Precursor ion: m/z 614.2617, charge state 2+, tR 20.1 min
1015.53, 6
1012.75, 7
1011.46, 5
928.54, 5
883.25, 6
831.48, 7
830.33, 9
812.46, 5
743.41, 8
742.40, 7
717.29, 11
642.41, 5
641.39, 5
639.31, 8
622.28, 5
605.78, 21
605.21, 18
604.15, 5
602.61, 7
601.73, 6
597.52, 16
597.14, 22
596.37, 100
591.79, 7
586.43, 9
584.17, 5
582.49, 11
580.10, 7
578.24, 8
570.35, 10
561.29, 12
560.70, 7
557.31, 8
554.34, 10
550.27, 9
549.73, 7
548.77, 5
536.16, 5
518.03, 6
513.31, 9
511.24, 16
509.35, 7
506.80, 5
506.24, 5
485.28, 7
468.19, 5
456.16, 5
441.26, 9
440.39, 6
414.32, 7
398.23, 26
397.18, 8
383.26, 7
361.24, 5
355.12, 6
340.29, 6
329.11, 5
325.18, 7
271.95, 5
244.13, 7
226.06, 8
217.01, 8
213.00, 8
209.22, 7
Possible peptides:
1) SEEDQQLGQGH, high, 99%
Formula: C48H74N16O22; Precursor error: -6.1 ppm; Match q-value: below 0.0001; Protein match: PH domain-containing protein (AB1Y20_021149, A0AB34JJJ9); Species: Prymnesium parvum; Stretches of unproven order: S1-E2, E3-Q5, G8-Q9, G10-H11
Labelled peaks:
mz,ion
213.00,y2
217.01,b2
398.23,y4
506.24,y9^2
511.24,y5
605.21,precursor-18^2
622.28,y6-17
639.31,y6
717.29,b6
830.33,b7
1011.46,y9
1015.53,b9

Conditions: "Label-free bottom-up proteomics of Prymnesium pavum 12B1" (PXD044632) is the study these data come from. Sampled organism(s): Prymnesium parvum. Digestion protease: trypsin. Mass spectrometer Orbitrap Fusion, fragmentation CID. Low-resolution MS/MS; allow 0.5 m/z on fragment masses.